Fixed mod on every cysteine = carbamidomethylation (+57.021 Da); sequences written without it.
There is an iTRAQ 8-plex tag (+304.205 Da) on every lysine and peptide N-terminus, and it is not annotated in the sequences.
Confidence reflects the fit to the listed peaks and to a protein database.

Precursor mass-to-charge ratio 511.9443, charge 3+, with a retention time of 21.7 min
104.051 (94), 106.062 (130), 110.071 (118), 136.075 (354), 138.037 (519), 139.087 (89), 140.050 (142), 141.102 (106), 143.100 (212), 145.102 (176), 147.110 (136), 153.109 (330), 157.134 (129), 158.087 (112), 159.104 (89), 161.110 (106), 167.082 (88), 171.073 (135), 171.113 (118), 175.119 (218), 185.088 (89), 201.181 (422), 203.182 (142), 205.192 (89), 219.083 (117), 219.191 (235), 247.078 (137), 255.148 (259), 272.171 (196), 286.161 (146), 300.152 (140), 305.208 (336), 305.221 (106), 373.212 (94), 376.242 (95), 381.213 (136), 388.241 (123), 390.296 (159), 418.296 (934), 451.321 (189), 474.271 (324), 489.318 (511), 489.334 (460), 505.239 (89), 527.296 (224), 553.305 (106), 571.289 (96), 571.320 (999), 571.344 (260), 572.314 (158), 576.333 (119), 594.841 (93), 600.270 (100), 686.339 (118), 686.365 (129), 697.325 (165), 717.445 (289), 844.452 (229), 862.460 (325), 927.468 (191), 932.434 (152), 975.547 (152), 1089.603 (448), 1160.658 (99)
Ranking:
  IAIDMDPTTPR (99%)
Modified residues: only the fixed ones; Theoretical neutral mass: 1532.8175 Da; Explained intensity: 32%; Neutral mass: 1532.811 Da
Assigned peaks:
- 104.051: M immonium
- 175.119: y1
- 255.148: y2-NH3
- 272.171: y2
- 286.161: y5 2+
- 390.296: a1
- 418.296: b1
- 474.271: y4
- 489.334: b2
- 553.305: y5-H2O
- 571.320: y5
- 686.339: y6
- 717.445: b4

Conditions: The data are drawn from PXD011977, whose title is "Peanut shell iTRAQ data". Taxon: Arachis hypogaea. Recorded for this sample: run type: fraction series; material: shell; extract: high-pH reversed-phase peptide fraction; itraq channels: mixed treatment conditions. The proteins underwent trypsin digestion. The instrument used was TripleTOF 5600.